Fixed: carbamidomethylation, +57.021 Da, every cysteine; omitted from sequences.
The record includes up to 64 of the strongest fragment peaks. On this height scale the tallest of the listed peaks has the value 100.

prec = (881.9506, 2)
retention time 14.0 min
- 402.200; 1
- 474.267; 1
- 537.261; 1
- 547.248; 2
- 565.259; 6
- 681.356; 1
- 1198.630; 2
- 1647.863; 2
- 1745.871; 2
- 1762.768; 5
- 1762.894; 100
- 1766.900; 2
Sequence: DGTKYPEQATVVAIDR
Probability: 90%
Theoretical neutral mass: 1761.8897 Da
Precursor mass error: -1.7 ppm
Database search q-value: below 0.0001
Protein match: Efflux transporter, RND family, MFP subunit (Amuc_0219, B2UMB3)
Taxon: Akkermansia muciniphila
Measured neutral mass: 1761.887 Da
Marked peaks:
474.267	y4
1198.630	y11
681.356	y12^2
1647.863	y15
402.200	b4
565.259	b5
547.248	b5-18
1762.894	parent

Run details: Source species: Akkermansia muciniphila ATCC BAA-835. The sample: strain: ATCC BAA-835; treatment: monoculture; medium: BHI base medium; material: cell pellet; time: 24 h. Digestion protease: trypsin. MS/MS acquired on timsTOF Pro.